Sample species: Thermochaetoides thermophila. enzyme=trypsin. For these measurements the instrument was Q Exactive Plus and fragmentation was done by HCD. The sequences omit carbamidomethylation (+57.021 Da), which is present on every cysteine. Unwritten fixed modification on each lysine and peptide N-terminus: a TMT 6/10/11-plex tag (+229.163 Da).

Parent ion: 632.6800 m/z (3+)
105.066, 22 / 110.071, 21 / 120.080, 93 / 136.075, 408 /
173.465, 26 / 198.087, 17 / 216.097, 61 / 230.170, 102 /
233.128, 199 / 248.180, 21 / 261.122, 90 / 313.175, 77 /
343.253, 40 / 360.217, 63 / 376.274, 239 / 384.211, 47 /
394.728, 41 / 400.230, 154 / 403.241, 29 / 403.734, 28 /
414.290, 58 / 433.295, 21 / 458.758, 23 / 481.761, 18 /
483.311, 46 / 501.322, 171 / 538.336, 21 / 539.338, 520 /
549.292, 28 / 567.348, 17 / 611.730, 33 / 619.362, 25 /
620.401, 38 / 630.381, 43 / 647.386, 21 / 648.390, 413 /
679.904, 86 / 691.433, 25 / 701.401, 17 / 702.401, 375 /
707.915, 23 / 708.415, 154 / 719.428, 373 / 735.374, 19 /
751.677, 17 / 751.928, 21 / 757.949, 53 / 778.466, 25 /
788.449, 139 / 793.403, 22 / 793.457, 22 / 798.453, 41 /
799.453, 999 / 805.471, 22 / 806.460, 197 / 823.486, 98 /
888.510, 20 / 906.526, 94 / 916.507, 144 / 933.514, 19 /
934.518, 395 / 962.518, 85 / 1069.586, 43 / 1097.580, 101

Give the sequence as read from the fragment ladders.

The uncharged mass of the precursor at m/z 632.6800 (3+) is 1895.018 Da.

Reading the y ions from the C-terminus, with water plus a proton (19.018) as the start:
y1 376.274: +357.256 = K(+229.16)
y2 539.338: +163.064 = Y
y3 702.401: +163.063 = Y
y4 799.453: +97.052 = P
y5 962.518: +163.065 = Y
Delta (MH+ - last y): 933.51 = an unread stretch

b ions in order from the N-terminus, measured from a proton (1.007):
b1 343.253: +342.246 = L/I with the terminal +229.16
b2 414.290: +71.037 = A
b3 501.322: +87.032 = S
b4 648.390: +147.068 = F
b5 719.428: +71.038 = A
b6 806.460: +87.032 = S
b7 934.518: +128.058 = Q
b8 1097.580: +163.062 = Y

The peptide LASFASQYPYYK is the match, with a theoretical mass of 1895.023 Da. These steps cannot tell L from I.

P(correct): 0.99
Ions assigned:
120.080 → immonium F
136.075 → immonium Y
198.087 → int SQ-H2O
216.097 → int SQ
230.170 → whole tag
233.128 → int YP-CO
261.122 → int YP
343.253 → b1
376.274 → y1
400.230 → y4++
414.290 → b2
481.761 → y5++
483.311 → b3-H2O
501.322 → b3
539.338 → y2
630.381 → b4-H2O
648.390 → b4
691.433 → a5
702.401 → y3
719.428 → b5
778.466 → a6
788.449 → b6-H2O
799.453 → y4
806.460 → b6
906.526 → a7
916.507 → b7-H2O
934.518 → b7
962.518 → y5
1069.586 → a8
1097.580 → b8